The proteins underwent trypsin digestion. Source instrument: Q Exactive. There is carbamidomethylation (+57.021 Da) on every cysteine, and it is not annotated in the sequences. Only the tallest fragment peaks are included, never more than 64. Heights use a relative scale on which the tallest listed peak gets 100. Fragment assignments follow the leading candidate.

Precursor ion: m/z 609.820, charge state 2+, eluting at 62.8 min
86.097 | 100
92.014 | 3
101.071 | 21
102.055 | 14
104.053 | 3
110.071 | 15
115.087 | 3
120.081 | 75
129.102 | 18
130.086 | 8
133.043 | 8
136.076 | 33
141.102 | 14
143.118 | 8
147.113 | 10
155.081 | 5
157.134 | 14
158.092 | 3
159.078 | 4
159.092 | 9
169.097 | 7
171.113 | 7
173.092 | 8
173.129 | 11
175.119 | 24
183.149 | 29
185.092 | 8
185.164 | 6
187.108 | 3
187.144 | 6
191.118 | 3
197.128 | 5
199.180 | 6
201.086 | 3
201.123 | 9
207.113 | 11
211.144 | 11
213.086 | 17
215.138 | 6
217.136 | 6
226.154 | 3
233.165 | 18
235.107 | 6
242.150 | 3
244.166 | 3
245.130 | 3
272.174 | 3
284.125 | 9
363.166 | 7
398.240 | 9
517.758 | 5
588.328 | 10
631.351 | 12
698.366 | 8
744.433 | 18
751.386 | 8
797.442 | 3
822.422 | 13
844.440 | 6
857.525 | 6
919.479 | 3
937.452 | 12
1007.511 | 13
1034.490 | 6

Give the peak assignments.
175.119  y1
588.328  y4
751.386  y5
822.422  y6
937.452  y7
1034.490  y8
517.758  y8^2
158.092  y1-17
157.134  a2
284.125  int. PDA
86.097  imm. L/I
101.071  imm. Q
136.076  imm. Y
159.092  imm. W

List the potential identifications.
ALPDAYWQVR, probability 99%

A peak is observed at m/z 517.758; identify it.
The signal at m/z 517.758 corresponds to y8^2, namely the last 8 residues (PDAYWQVR), charge 2+.